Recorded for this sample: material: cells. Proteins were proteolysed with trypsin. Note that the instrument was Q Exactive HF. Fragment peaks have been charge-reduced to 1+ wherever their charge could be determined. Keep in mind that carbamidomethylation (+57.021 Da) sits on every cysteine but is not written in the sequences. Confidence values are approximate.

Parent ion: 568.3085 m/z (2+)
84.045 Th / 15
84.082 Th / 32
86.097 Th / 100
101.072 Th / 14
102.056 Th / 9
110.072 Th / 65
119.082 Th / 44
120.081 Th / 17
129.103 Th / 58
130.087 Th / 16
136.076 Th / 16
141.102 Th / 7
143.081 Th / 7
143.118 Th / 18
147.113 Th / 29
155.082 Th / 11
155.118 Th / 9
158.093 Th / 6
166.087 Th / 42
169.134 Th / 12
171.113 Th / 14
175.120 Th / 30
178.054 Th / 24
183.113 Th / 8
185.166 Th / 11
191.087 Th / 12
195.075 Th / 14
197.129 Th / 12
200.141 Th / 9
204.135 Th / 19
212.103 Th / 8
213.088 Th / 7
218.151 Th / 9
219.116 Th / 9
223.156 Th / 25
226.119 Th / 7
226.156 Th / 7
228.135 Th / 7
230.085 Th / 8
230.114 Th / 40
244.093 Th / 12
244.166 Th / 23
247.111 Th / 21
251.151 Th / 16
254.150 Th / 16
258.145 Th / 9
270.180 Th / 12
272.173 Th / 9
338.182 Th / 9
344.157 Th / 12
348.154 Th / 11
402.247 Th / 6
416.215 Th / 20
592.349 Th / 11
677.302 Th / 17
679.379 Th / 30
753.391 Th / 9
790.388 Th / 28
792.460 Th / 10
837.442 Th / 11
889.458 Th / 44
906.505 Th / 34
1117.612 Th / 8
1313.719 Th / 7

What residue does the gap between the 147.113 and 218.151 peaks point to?
A residue mass of 71.037, that of alanine (A), matches the observed gap of 71.038.

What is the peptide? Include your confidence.
TQNLSGGFLAK
Confidence: firm, 99%

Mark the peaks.
147.113 = y1, 218.151 = y2, 592.349 = y6, 679.379 = y7, 792.460 = y8, 906.505 = y9, 230.114 = b2, 344.157 = b3, 129.103 = y1-H2O, 130.087 = y1-NH3, 200.141 = y2-H2O, 212.103 = b2-H2O, 213.088 = b2-NH3, 258.145 = int(LSG), 84.045 = Q-NH3 immonium, 84.082 = K-NH3 immonium, 86.097 = L/I immonium, 101.072 = Q immonium, 120.081 = F immonium

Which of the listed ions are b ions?
b2 and b3.

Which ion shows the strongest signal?
For m/z 86.097, the assignment is L/I immonium: the immonium ion of leucine or isoleucine.

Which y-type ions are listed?
y1, y2, y6, y7, y8 and y9.